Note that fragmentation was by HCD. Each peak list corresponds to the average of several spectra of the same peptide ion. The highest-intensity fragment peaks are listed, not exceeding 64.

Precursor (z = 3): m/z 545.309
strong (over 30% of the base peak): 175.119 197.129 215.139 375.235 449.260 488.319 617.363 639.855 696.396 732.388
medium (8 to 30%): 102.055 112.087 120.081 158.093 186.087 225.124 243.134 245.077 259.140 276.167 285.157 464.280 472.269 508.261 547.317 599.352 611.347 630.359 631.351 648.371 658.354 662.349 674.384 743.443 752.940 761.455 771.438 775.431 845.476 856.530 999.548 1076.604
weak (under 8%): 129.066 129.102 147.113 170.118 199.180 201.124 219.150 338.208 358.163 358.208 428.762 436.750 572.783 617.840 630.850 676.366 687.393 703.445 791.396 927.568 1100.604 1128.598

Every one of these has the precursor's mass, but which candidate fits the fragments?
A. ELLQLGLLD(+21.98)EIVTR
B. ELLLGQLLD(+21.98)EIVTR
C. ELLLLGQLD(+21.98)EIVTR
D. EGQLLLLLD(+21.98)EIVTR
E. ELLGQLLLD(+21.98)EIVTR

E (ELLGQLLLD(+21.98)EIVTR).

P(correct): 99%
Fragment annotation: 175.119 = y1; 276.167 = y2; 375.235 = y3; 488.319 = y4; 617.363 = y5; 547.317 = y9^2; 611.347 = y10^2; 639.855 = y11^2; 696.396 = y12^2; 752.940 = y13^2; 243.134 = b2; 158.093 = y1-17; 259.140 = y2-17; 358.208 = y3-17; 599.352 = y5-18; 1076.604 = y9-17; 630.850 = y11-18^2; 687.393 = y12-18^2; 225.124 = b2-18; 338.208 = b3-18; 999.548 = b9-18; 1128.598 = b10-18; 102.055 = a1; 215.139 = a2; 186.087 = internal GQ; 201.124 = internal VT; 112.087 = imm. R-17; 631.351 = y11-18^2 iso1